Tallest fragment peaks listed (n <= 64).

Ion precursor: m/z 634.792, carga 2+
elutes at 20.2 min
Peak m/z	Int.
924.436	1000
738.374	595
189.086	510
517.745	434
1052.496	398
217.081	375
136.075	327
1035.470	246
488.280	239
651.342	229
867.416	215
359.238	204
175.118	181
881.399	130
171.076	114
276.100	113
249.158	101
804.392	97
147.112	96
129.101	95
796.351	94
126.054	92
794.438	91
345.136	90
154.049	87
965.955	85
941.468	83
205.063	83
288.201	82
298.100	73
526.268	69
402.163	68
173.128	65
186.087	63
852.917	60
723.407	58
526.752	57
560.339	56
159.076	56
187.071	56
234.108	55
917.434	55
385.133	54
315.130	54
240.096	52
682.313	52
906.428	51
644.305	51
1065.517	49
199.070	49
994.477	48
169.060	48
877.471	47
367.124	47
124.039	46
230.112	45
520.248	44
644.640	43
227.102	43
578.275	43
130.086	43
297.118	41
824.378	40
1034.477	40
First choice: SEQGESYEALR, 99%
PTMs: none
Molecular formula: C52H81N15O22
Calculated monoisotopic mass: 1267.5681 Da
Explained intensity: 69%
Bonds covered: 9 of 10
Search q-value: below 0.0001
Protein match: HoloCentric chromosome binding Protein (hcp-1, O76447)
Location: 975-985
Neutral mass: 1267.569 Da
Annotated peaks: 175.118 -> y1, 288.201 -> y2, 359.238 -> y3, 488.280 -> y4, 651.342 -> y5, 738.374 -> y6, 867.416 -> y7, 924.436 -> y8, 1052.496 -> y9, 526.752 -> y9^2+, 217.081 -> b2, 345.136 -> b3, 402.163 -> b4, 906.428 -> y8-18, 1034.477 -> y9-18, 1035.470 -> y9-17, 517.745 -> y9-18^2+, 199.070 -> b2-18, 385.133 -> b4-17, 189.086 -> a2, 159.076 -> int(GE-28), 169.060 -> int(GE-18), 186.087 -> int(QG), 187.071 -> int(GE), 297.118 -> int(EQG-18), 315.130 -> int(EQG), 136.075 -> imm Y

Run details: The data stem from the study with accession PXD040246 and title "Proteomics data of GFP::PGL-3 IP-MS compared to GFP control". The analysed material came from Caenorhabditis elegans. Sample details: material: embryos; treatment: heat stress (26 °C); extract: GFP-Trap immunoprecipitation. The proteins underwent trypsin digestion. The instrument was Orbitrap Exploris 480, and the fragmentation method was HCD.